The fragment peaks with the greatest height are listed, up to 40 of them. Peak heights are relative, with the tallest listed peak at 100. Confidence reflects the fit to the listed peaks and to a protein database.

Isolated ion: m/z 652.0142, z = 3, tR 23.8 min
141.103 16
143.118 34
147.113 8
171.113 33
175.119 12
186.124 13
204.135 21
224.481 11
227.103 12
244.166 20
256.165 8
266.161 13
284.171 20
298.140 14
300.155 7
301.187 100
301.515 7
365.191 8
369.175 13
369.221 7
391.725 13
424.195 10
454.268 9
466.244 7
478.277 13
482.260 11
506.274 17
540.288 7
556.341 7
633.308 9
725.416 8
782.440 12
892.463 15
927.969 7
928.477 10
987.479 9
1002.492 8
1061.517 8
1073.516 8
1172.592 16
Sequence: VAEETTRAEGKPEAALPK(cam)
Est. probability: 40%
Not ruled out: none
Peaks accounted for: 204.14 -> y1, 301.19 -> y2, 556.34 -> y5, 782.44 -> y7, 391.73 -> y7(2+), 892.46 -> y16(2+), 171.11 -> b2, 300.16 -> b3, 987.48 -> b9, 1172.59 -> b11, 186.12 -> y1-H2O, 540.29 -> y10-NH3(2+), 143.12 -> a2, 227.10 -> int PE, 256.17 -> int AAL, 298.14 -> int PEA, 369.18 -> int PEAA, 482.26 -> int PEAAL

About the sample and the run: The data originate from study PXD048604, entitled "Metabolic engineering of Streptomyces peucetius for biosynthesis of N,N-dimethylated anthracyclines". This sample is of Streptomyces peucetius subsp. caesius origin. Digested with trypsin. Recorded with HCD fragmentation (instrument: Q Exactive HF).